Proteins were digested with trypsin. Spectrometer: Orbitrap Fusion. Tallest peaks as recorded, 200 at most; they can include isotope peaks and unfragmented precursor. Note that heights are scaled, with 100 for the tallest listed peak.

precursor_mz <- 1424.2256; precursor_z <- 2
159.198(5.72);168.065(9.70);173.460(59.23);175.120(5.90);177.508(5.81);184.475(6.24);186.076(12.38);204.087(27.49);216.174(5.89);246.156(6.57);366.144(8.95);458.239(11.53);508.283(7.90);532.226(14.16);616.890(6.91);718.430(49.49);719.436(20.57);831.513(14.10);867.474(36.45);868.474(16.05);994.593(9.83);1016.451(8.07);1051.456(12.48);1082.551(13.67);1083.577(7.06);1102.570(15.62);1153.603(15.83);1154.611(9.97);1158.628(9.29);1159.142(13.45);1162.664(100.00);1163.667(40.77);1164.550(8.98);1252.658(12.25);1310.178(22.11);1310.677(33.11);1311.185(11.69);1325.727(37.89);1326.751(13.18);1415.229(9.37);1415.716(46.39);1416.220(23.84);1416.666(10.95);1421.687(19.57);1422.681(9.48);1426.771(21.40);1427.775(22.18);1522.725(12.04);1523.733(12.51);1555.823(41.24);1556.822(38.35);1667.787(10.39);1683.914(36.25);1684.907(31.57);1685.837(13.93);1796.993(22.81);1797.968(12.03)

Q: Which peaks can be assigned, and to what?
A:
m/z 1162.664: y10
m/z 718.430: y6
m/z 1415.716: prec-NH3²⁺
m/z 1555.823: y13
m/z 1163.667: y10 M+1
m/z 1556.822: y13 M+1
m/z 1325.727: y11
m/z 1683.914: y14
m/z 1310.677: y22²⁺ M+1
m/z 1684.907: y14 M+1
m/z 1416.220: prec-NH3²⁺ M+1
m/z 1796.993: y15
m/z 1427.775: y12 M+1
m/z 1310.178: y22²⁺
m/z 1426.771: y12
m/z 719.436: y6 M+1
m/z 1421.687: b12
m/z 532.226: b5
m/z 831.513: y7
m/z 1159.142: y19²⁺ M+1
m/z 1326.751: y11 M+1
m/z 1523.733: b13 M+1
m/z 1051.456: b9
m/z 1522.725: b13
m/z 1797.968: y15 M+1
m/z 1311.185: y22²⁺ M+2
m/z 1667.787: b14-H2O
m/z 994.593: y8
m/z 1422.681: b12 M+1
m/z 1415.229: prec-H2O²⁺
m/z 1158.628: y19²⁺
m/z 1164.550: b10
m/z 508.283: y4
m/z 246.156: y2
m/z 175.120: y1

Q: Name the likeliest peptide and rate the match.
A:
  LDSTDIYNELKETYPAYLPLYVAR, 99%